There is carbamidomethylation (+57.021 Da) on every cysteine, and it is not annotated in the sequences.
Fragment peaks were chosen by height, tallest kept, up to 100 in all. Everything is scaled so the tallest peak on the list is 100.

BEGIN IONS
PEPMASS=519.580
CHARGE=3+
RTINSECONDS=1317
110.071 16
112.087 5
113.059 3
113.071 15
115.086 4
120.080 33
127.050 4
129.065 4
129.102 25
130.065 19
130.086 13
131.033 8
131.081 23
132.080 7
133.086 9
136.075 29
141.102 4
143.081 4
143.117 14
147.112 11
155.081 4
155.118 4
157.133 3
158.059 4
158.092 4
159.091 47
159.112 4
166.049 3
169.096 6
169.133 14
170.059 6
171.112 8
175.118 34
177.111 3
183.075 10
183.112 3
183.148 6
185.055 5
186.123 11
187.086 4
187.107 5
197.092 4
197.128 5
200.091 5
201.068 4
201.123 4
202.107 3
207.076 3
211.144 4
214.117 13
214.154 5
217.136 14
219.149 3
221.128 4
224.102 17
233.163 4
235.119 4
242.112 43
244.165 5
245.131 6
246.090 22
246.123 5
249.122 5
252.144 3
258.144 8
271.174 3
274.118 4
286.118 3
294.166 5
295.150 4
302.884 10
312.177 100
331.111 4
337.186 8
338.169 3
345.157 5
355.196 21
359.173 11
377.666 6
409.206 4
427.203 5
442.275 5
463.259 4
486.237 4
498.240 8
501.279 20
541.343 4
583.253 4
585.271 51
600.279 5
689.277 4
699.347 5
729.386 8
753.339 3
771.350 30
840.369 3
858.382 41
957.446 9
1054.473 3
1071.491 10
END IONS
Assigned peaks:
110.071,immonium H
112.087,immonium R-NH3
158.092,y1-NH3
159.091,immonium W
159.112,int VS-CO
169.096,int VS-H2O
175.118,y1
187.107,int VS
214.117,a2
217.136,int IM-CO
224.102,b2-H2O
242.112,b2
245.131,int IM
246.090,int MN
246.123,int SW-CO
274.118,int SW
294.166,y2-H2O
295.150,y2-NH3
312.177,y2
337.186,b3-H2O
338.169,b3-NH3
345.157,int MNV
355.196,b3
359.173,int IMN
377.666,y6-NH3^2+
427.203,y3
486.237,b4
498.240,y4
583.253,b5-NH3
585.271,y5
600.279,b5
699.347,b6
753.339,y6-H2O
771.350,y6
840.369,y7-H2O
858.382,y7
957.446,y8
1054.473,y9-NH3
1071.491,y9
Candidate sequences: {"(ac)-AQIMNVSWSADHR": "probable"}
Modified residues: acetylation on the N-terminus
Formula: C66H101N21O21S
Monoisotopic mass: 1555.7202 Da
Matched intensity: 57%
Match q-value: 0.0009
Stretches of unproven order: A1-Q2

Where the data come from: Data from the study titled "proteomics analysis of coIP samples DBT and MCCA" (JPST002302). Organism: Mus musculus. Conditions of this sample: genotype: wild type; treatment: anti-DBT antibody pull-down. Protease used: trypsin. Peptides were fragmented with HCD and the spectra were recorded on Q Exactive.